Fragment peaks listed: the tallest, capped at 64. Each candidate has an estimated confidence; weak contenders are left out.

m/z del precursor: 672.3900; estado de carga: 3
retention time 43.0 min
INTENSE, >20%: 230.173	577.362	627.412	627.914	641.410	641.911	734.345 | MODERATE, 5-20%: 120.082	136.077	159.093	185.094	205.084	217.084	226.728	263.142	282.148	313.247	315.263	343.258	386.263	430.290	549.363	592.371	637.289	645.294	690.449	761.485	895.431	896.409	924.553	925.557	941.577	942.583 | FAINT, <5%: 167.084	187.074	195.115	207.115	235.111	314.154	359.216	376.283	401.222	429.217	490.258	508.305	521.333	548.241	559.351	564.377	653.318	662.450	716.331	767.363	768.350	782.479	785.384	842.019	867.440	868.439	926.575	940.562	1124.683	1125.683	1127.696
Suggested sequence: [TMT6plex]-ISFIAYK[TMT6plex]PPSFTDA
P(correct): 99%
Mods: a TMT 6/10/11-plex tag on the N-terminus and a TMT 6/10/11-plex tag on K7 | Molecular formula: C91[13C]8H149N17[15N]2O25 | Calculated mass: 2014.1181 Da | Explained intensity: 54% | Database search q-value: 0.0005 | Termini: one end was not made by the enzyme | Stretches of unproven order: P9-T12, D13-A14
Matched peaks: y2 (205.08), y6 (637.29), y7 (734.35), b1 (343.26), b2 (430.29), b3 (577.36), b4 (690.45), b5 (761.49), b6 (924.55), b7 2+ (641.41), y2-H2O (187.07), y7-H2O (716.33), b3-H2O (559.35), a1 (315.26), a3 (549.36), a4 (662.45), internal PPS (282.15), internal PPSF (429.22), internal PSFTD (548.24), internal AYK[TMT6plex] (592.37), internal PPSFTD (645.29), immonium F (120.08), immonium Y (136.08), tag ion (230.17)

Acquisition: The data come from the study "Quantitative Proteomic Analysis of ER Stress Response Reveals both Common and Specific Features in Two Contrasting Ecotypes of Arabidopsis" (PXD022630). Organism: Arabidopsis thaliana. Experimental condition: material: whole seedlings. Proteolytic enzyme: trypsin. Spectra were acquired by HCD fragmentation; the instrument was Q Exactive.